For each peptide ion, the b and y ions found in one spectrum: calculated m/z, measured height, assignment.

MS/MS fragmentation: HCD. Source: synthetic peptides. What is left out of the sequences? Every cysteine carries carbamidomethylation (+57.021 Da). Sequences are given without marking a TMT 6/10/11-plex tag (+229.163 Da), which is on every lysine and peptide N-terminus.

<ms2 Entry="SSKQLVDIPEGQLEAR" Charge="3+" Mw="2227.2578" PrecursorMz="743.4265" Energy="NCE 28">
<mass>175.119 246.156 317.202 381.250 445.279 450.233 501.821 551.355 608.869 665.411 673.363 713.937 734.394 778.458 802.405 806.969 870.998 899.458 927.540 956.539 992.062 1012.542 1027.580 1127.569 1216.730 1226.638 1329.814</mass>
<I>4 15 1 2 6 10 16 20 100 50 8 2 2 8 2 1 4 26 2 2 7 14 2 4 2 2 2</I>
<ion>"y1" "y2" "b1" "b3^2+" "b4^2+" "y8^2+" "b5^2+" "b6^2+" "b7^2+" "b8^2+" "y6" "b9^2+" "y13^2+" "b10^2+" "y7" "b11^2+" "b12^2+" "y8" "b13^2+" "y15^2+" "b14^2+" "y9" "b15^2+" "y10" "b7" "y11" "b8"</ion>
</ms2>

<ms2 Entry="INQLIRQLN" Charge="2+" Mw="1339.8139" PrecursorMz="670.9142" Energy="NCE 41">
<mass>133.061 246.145 343.254 374.203 457.297 484.316 530.305 548.345 585.356 604.887 643.389 698.440 756.473 811.524 884.531 967.625 998.574 1095.684</mass>
<I>22 6 42 3 31 75 11 37 100 18 10 88 7 32 9 4 21 8</I>
<ion>"y1" "y2" "b1" "y3" "b2" "b6^2+" "y4" "b7^2+" "b3" "b8^2+" "y5" "b4" "y6" "b5" "y7" "b6" "y8" "b7"</ion>
</ms2>

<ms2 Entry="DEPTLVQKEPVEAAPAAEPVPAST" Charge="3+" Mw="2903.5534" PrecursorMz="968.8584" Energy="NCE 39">
<mass>120.066 207.098 278.135 345.197 375.187 474.240 571.292 672.340 685.408 749.930 785.424 798.456 847.990 884.493 912.511 948.030 983.549 1012.551 1032.075 1067.593 1103.112 1167.633 1369.809 1498.852 1824.016 1895.053</mass>
<I>6 25 6 40 100 47 7 12 24 69 24 13 23 18 60 52 52 9 3 9 5 5 4 7 1 1</I>
<ion>"y1" "y2" "y3" "b1" "y4" "b2" "b3" "b4" "b8^2+" "b9^2+" "b5" "b10^2+" "b11^2+" "b6" "b12^2+" "b13^2+" "b14^2+" "b7" "b15^2+" "b16^2+" "b17^2+" "b18^2+" "b8" "b9" "b12" "b13"</ion>
</ms2>